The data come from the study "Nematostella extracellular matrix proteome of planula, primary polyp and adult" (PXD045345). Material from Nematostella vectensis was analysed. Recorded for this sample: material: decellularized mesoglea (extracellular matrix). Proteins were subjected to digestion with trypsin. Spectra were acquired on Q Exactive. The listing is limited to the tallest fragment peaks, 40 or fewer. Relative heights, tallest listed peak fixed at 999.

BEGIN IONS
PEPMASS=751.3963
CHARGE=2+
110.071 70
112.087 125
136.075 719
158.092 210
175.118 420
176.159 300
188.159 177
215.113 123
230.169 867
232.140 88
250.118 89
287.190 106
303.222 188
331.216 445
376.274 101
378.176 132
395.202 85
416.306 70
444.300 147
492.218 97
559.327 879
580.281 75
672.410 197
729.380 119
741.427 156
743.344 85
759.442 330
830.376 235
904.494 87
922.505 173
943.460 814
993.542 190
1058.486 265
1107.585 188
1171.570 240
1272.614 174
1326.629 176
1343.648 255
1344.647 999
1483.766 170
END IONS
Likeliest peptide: [TMT6plex]-TIDLSYANYGR
P(correct): 0.50
Other candidates: [TMT6plex]-TIDISYANYGR (confidence 0.50)
Fragment assignments under the best match: 112.087 is R-NH3 immonium, 136.075 is Y immonium, 158.092 is y1-NH3, 175.118 is y1, 215.113 is y2-NH3, 230.169 is intact tag, 232.140 is y2, 303.222 is a1, 331.216 is b1, 378.176 is y3-NH3, 395.202 is y3, 416.306 is a2, 444.300 is b2, 492.218 is y4-NH3, 559.327 is b3, 580.281 is y5, 672.410 is b4, 741.427 is b5-H2O, 743.344 is y6, 759.442 is b5, 830.376 is y7, 904.494 is b6-H2O, 922.505 is b6, 943.460 is y8, 993.542 is b7, 1058.486 is y9, 1107.585 is b8, 1171.570 is y10